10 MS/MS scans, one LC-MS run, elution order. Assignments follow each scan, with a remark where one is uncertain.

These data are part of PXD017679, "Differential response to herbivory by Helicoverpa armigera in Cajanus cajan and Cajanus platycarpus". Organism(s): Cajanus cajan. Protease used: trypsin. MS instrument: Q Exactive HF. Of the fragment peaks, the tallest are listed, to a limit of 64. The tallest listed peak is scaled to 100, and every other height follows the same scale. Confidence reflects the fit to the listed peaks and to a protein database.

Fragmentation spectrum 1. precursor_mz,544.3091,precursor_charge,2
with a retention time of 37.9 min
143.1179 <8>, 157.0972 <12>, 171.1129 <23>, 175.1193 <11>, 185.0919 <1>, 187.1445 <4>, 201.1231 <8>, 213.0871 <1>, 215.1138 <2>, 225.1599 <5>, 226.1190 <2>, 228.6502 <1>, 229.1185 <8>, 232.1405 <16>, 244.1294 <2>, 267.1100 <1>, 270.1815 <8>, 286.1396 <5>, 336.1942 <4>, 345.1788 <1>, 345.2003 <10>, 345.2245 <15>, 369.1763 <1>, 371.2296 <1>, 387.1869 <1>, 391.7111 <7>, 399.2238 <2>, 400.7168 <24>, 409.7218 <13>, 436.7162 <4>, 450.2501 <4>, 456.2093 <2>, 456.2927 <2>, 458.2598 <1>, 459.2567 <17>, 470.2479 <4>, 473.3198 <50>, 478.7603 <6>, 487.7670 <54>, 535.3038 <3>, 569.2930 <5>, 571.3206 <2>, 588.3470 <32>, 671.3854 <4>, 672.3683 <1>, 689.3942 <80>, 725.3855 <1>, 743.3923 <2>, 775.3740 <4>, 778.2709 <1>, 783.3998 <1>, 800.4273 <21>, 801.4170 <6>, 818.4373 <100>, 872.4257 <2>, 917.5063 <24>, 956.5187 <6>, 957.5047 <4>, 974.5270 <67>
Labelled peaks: none made
First choice: no peptide assigned

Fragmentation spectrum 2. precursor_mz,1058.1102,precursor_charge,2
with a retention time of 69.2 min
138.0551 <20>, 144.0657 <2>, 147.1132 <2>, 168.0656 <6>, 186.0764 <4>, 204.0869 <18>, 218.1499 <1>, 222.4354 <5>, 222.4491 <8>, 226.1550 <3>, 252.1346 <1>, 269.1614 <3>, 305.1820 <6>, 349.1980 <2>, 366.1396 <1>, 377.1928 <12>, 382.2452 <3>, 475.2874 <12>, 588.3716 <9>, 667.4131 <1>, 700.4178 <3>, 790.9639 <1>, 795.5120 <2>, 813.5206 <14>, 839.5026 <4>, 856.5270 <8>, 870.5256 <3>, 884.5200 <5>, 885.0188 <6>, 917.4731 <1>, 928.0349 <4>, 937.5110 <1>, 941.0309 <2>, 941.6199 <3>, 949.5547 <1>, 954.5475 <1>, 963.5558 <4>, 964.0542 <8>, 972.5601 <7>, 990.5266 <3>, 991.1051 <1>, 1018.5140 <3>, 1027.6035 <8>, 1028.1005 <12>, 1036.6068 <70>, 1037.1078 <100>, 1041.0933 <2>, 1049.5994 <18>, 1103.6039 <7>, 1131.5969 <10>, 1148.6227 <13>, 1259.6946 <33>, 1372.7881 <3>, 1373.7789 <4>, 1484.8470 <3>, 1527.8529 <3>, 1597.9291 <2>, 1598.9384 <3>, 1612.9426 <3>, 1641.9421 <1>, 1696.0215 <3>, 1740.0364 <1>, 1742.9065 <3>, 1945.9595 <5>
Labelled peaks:
147.11  y1
218.15  y2
305.18  y3
349.20  a3
377.19  b3
382.25  PK[+43.0058]L internal
475.29  y5
588.37  y6
700.42  b6
839.50  y8-NH3
856.53  y8
917.47  b8
941.03  b17-NH3^2
1018.51  b9
1049.60  parent-NH3^2
1103.60  a10
1131.60  b10
1259.69  b11
1527.85  b13
First choice: YGRPLLGC[+57.0215]TIKPK[+43.0058]LGLSAK (confidence 80%); none of these (confidence 20%)

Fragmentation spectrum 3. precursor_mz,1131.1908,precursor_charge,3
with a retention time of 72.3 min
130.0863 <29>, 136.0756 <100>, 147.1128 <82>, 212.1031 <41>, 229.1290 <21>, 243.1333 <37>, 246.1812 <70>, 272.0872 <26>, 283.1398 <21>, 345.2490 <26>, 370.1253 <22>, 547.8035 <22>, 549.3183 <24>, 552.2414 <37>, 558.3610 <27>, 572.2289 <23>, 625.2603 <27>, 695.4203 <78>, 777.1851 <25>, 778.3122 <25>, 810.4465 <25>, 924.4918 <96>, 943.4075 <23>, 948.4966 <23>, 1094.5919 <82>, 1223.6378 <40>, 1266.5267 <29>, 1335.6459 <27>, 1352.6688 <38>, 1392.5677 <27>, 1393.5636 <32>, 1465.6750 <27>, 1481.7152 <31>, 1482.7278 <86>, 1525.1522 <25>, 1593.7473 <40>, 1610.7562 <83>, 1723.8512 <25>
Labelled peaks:
130.09  y1-NH3
136.08  imm Y
147.11  y1
212.10  PN internal
243.13  IE internal
246.18  y2
272.09  b3-H2O
283.14  PNA internal
345.25  y3
547.80  y10^2
558.36  y5
572.23  b6
625.26  b7-H2O
695.42  y6
778.31  b15^2
810.45  y7
924.49  y8
943.41  b10
1094.59  y10
1223.64  y11
1335.65  y12-NH3
1352.67  y12
1392.57  b14
1393.56  b14 13C
1481.72  y13
1593.75  y14-NH3
1610.76  y14
1723.85  y15
First choice: DSSPNAAGKN[+0.9840]GYNDYLIEEEEGINDHNVVVK (confidence 90%)
Mass error: +0.5 ppm
Share of listed intensity explained: 79%
Bonds covered: 17 of 30
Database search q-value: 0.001

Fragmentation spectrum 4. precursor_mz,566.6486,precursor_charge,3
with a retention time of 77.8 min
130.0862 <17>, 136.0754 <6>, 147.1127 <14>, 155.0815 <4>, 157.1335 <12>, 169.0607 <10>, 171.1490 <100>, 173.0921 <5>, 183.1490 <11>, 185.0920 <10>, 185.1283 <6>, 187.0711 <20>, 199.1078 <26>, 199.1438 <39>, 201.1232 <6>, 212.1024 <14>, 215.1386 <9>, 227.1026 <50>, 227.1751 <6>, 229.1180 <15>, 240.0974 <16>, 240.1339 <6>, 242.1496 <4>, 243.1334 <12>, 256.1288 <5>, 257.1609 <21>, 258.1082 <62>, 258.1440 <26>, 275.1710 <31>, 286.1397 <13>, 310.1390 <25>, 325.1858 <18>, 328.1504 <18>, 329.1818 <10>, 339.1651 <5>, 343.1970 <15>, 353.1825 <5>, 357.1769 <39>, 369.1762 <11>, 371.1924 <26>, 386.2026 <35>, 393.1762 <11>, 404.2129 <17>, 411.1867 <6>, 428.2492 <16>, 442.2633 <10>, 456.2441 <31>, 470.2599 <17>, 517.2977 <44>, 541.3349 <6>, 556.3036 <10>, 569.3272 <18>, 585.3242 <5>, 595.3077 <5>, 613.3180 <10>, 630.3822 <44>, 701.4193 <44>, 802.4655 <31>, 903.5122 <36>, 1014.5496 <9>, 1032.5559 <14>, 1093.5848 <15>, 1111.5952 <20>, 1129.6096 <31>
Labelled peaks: none made
First choice: no peptide assigned

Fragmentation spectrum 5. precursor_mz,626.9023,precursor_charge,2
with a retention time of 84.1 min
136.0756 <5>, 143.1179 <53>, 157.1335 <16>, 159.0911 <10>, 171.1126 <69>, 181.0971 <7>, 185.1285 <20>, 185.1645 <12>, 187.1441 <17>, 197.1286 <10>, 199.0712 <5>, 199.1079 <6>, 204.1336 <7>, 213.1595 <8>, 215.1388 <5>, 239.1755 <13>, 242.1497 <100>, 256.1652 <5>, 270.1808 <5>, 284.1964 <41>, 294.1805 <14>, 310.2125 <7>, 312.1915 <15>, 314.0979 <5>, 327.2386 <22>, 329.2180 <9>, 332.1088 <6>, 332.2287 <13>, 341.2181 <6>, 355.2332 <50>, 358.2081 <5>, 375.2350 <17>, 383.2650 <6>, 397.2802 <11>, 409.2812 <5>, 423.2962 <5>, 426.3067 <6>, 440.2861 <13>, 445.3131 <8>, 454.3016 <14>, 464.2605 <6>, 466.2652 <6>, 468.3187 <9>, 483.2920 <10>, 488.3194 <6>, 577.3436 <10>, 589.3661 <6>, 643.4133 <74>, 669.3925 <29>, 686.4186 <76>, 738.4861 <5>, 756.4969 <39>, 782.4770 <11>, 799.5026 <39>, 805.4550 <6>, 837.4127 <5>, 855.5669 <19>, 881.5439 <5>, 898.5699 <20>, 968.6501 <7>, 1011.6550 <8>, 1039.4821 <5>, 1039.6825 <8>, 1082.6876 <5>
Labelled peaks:
143.12  a2
157.13  AL-CO internal
171.11  b2
181.10  PT-H2O internal
185.13  AL internal
185.16  LV-CO internal
187.14  TL-CO internal
197.13  TL-H2O internal
199.11  PT internal
204.13  y2
213.16  LV internal
215.14  TL internal
242.15  b3
284.20  VAL internal
294.18  LPT-H2O internal
310.21  VLP internal
312.19  LPT internal
327.24  a4
355.23  b4
358.21  y3-NH3
375.24  y3
383.27  VALV internal
397.28  ALVL internal
423.30  LVLP internal
426.31  a5
454.30  b5
483.29  PTLK[+43.0058] internal
488.32  y4
589.37  y5
669.39  y6-NH3
686.42  y6
782.48  y7-NH3
799.50  y7
881.54  y8-NH3
898.57  y8
1011.66  y9
1082.69  y10
First choice: AVALVLPTLK[+43.0058]GK (confidence 85%); none of these (confidence 15%)
Mass error: -1.1 ppm
Share of listed intensity explained: 71%
Bonds covered: 9 of 11
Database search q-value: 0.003

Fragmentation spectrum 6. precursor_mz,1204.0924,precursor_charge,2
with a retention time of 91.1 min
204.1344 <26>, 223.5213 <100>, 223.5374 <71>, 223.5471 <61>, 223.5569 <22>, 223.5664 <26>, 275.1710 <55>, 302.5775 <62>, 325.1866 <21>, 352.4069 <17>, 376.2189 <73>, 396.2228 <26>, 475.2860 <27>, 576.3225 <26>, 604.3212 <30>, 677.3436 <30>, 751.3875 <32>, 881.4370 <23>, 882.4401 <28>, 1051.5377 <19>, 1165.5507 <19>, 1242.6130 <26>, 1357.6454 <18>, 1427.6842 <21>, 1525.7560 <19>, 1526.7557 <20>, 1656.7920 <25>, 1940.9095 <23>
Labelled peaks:
204.13  y2
275.17  y3
325.19  PVQ internal
376.22  y4
396.22  b4
475.29  y5
576.32  a6
604.32  b6
677.34  y7
751.39  b7
881.44  y9
882.44  y9 13C
1165.55  b11
1525.76  b14
1526.76  b14 13C
First choice: APVQAHFGELDNFVGFSDVTAGK selected as M+1 (confidence 80%); APVQAHFGELDN[+0.9840]FVGFSDVTAGK (confidence 10%)
The extra dalton could be deamidation or an isotope peak.

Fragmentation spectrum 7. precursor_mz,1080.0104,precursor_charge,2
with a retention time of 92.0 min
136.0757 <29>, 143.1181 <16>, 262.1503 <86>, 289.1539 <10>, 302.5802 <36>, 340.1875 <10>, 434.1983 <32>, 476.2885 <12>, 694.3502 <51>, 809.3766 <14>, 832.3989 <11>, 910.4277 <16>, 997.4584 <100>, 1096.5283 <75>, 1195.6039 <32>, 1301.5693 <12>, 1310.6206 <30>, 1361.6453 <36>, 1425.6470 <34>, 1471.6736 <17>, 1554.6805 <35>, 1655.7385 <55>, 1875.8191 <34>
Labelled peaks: none made
First choice: none found

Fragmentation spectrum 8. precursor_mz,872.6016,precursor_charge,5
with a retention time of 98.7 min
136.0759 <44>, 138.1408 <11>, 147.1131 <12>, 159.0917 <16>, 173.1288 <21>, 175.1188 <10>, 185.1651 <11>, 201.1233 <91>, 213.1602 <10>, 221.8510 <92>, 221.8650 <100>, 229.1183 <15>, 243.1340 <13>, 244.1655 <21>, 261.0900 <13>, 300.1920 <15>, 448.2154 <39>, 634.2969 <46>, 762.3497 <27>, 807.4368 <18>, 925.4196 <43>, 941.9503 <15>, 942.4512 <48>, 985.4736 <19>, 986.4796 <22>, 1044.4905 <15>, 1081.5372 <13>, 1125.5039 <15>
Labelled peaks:
136.08  imm Y
159.09  imm W
175.12  y1
185.17  VI-CO internal
201.12  a2
213.16  VI internal
229.12  b2
243.13  IE internal
448.22  y4
634.30  y5
762.35  y6
925.42  y7
1125.50  y9
First choice: EVIEAMASNNDKPLIMALSNPTSQSEC[+57.0215]TAEEAYQWSEGR selected as M+2 (confidence 60%); none of these (confidence 40%)

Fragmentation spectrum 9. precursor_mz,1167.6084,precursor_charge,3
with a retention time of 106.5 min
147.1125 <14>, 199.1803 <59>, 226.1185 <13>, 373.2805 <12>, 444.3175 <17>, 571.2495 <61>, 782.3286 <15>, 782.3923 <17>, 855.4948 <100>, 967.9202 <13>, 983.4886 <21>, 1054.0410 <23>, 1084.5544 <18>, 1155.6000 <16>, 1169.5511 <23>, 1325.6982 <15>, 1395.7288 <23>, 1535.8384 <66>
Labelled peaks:
147.11  y1
199.18  a2
373.28  y3
444.32  y4
571.25  PGGPFD internal
855.49  y8
983.49  b18^2
1084.55  y10
1155.60  y11
1325.70  y13
1395.73  b12
1535.84  y15
First choice: IIN[+0.9840]GLNFEDKLHPGGPFDPLGLANDPDQAALLK (confidence 75%); IINGLN[+0.9840]FEDKLHPGGPFDPLGLANDPDQAALLK (confidence 15%)

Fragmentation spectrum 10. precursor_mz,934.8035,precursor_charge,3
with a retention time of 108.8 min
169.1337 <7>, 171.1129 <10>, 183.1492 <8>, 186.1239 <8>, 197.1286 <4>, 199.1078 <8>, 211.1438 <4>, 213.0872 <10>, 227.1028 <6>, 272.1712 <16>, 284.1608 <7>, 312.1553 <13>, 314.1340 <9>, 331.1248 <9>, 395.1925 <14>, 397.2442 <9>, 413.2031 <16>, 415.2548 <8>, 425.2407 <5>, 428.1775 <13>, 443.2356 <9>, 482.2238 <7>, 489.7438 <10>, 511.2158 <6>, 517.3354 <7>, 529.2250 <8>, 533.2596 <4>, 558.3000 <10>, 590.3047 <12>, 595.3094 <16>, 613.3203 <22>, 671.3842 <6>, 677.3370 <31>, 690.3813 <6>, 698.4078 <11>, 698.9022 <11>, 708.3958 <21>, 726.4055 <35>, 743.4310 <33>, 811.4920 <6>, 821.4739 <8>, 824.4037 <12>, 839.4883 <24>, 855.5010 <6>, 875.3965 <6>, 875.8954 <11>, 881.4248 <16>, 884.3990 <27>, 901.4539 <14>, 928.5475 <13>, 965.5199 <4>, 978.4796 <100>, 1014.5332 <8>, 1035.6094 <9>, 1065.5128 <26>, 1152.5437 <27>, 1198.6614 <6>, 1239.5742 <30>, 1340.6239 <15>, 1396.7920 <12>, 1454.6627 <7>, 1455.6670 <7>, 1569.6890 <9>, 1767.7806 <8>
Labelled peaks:
169.13  PV-CO internal
171.11  PT-CO internal
183.15  a2
197.13  PV internal
199.11  PT internal
211.14  b2
213.09  PD internal
272.17  y2
312.16  PDV internal
314.13  PTN[+0.9840] internal
331.12  TN[+0.9840]N internal
397.24  a4
413.20  PDVT internal
415.25  TSLI internal
425.24  b4
428.18  PTN[+0.9840]N internal
443.24  y4
489.74  y9^2
529.23  PTN[+0.9840]NT internal
533.26  y10^2
590.30  y5
595.31  b6-H2O
613.32  b6
677.34  y6
698.41  a7
708.40  b7-H2O
726.41  b7
811.49  a8
821.47  b8-H2O
824.40  y7
839.49  b8
875.40  y17-H2O^2
875.90  y17-NH3^2
881.42  y8
884.40  y17^2
978.48  y9
1035.61  b10
1065.51  y10
1152.54  y11
1239.57  y12
1340.62  y13
1454.66  y14
1455.67  y14 13C
1569.69  y15
1767.78  y17
First choice: LPDVTSLIPVPTN[+0.9840]NTSSSPGFSFGNPR (confidence 65%); LPDVTSLIPVPTNN[+0.9840]TSSSPGFSFGNPR (confidence 35%)
Localization is not certain.